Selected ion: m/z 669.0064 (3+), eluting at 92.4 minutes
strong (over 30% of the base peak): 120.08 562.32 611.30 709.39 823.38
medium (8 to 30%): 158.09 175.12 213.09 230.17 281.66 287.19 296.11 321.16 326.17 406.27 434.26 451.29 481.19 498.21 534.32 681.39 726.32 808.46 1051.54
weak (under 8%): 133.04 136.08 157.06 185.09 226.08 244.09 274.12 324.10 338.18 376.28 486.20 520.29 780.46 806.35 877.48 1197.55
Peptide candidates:
  [+229.1629]-GFQFVSSSLPDIC[+57.0215]YR (prob. 99%)
Mods: a TMT 6/10/11-plex tag on the N-terminus and carbamidomethylation on C13 | Theoretical neutral mass: 2003.9978 Da | Precursor mass error: -0.2 ppm | Share of listed intensity explained: 92% | Bonds covered: 11 of 14 | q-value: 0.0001 | Protein match: CCHC-type zinc finger nucleic acid binding protein (Cnbp, P53996) | Residues: 42-56 | Species: Mus musculus
Peak identities: 175.12: y1 | 338.18: y2 | 498.21: y3 | 611.30: y4 | 726.32: y5 | 823.38: y6 | 1197.55: y10 | 287.19: b1 | 434.26: b2 | 562.32: b3 | 709.39: b4 | 808.46: b5 | 158.09: y1-17 | 321.16: y2-17 | 481.19: y3-17 | 806.35: y6-17 | 877.48: b6-18 | 1051.54: b8-18 | 406.27: a2 | 534.32: a3 | 681.39: a4 | 780.46: a5 | 185.09: internal-PD-28 | 213.09: internal-PD | 274.12: internal-IC[+57.0215] | 296.11: internal-C[+57.0215]Y-28 | 324.10: internal-C[+57.0215]Y | 326.17: internal-LPD | 486.20: internal-PDIC[+57.0215] | 120.08: Imm-F | 133.04: Imm-C(cam) | 136.08: Imm-Y | 230.17: cleaved tag

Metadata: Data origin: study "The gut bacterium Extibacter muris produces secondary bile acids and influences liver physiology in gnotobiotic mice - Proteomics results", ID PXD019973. This one is from Mus musculus. Sample conditions: material: liver. The enzyme used for digestion was trypsin. The mass spectrometer was Q Exactive HF.